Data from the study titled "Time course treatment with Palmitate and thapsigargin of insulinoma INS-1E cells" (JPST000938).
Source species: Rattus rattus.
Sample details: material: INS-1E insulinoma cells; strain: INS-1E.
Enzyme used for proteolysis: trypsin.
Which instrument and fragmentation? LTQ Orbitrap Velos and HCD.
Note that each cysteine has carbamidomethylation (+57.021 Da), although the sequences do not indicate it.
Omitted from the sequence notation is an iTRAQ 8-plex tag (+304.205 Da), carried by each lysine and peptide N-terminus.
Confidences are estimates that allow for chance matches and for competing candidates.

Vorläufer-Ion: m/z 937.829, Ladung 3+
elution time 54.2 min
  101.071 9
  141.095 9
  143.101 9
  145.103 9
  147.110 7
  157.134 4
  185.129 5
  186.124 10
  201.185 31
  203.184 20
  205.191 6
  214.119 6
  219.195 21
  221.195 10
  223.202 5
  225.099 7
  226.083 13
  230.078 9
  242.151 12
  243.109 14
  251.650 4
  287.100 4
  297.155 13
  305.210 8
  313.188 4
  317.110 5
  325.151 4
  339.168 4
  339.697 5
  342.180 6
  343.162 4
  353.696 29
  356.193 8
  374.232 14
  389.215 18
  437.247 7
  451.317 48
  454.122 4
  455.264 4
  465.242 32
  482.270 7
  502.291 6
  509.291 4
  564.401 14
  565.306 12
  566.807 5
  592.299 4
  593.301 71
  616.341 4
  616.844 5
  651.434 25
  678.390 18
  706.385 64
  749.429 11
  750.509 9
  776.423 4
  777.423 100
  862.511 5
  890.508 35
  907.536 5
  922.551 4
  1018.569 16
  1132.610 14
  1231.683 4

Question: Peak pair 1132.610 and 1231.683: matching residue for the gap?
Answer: The interval measures 99.073 and matches valine (V), residue mass 99.068.

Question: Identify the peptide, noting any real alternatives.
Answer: CQLALQNVLNDSDNGDVSLK, probability 0.99

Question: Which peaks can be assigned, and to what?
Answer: 101.071 [imm Q], 157.134 [LA-CO internal], 185.129 [LA internal], 186.124 [NV-CO internal], 214.119 [NV internal], 230.078 [ND internal], 242.151 [QL internal], 243.109 [QN internal], 287.100 [DNG internal], 305.210 [intact tag], 313.188 [QLA internal], 317.110 [NDS internal], 342.180 [QNV internal], 343.162 [LND internal], 356.193 [LQN internal], 437.247 [a1], 451.317 [y1], 455.264 [LQNV internal], 465.242 [b1], 564.401 [y2], 565.306 [a2], 593.301 [b2], 651.434 [y3], 678.390 [a3], 706.385 [b3], 749.429 [a4], 750.509 [y4], 777.423 [b4], 862.511 [a5], 890.508 [b5], 922.551 [y6], 1018.569 [b6], 1132.610 [b7], 1231.683 [b8]

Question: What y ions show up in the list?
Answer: y1, y2, y3, y4 and y6.

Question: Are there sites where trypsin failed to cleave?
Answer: No missed sites.